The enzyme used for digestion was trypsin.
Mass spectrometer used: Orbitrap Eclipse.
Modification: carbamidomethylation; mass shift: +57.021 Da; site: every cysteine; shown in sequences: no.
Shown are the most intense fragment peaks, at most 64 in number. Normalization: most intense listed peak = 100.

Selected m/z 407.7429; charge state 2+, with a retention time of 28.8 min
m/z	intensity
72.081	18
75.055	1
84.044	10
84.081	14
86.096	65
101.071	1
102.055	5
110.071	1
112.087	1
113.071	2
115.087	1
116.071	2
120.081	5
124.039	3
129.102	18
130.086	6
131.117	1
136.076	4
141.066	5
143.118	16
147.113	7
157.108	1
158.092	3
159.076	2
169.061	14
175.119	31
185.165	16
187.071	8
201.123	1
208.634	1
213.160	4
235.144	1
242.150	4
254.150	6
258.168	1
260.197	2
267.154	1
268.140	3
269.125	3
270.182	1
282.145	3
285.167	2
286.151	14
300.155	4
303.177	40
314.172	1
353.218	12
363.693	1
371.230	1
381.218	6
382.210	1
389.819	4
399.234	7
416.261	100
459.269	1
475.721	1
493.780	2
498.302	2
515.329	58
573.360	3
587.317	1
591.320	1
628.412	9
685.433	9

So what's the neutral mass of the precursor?
The expression (m/z − 1.00728) × 2 evaluates to 813.471 Da.

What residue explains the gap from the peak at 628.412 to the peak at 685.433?
They sit 57.021 apart, and that matches glycine (G) (residue mass 57.021).

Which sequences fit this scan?
EGLVIQR (confident)

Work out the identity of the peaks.
175.119: y1
303.177: y2
416.261: y3
515.329: y4
258.168: y4++
628.412: y5
685.433: y6
187.071: b2
300.155: b3
157.108: y1-H2O
158.092: y1-NH3
285.167: y2-H2O
286.151: y2-NH3
498.302: y4-NH3
169.061: b2-H2O
282.145: b3-H2O
102.055: a1
159.076: a2
185.165: LV-CO internal
213.160: LV internal
242.150: IQ internal
270.182: GLV internal
72.081: imm V
84.044: imm E-H2O
86.096: imm L/I
101.071: imm Q
112.087: imm R-NH3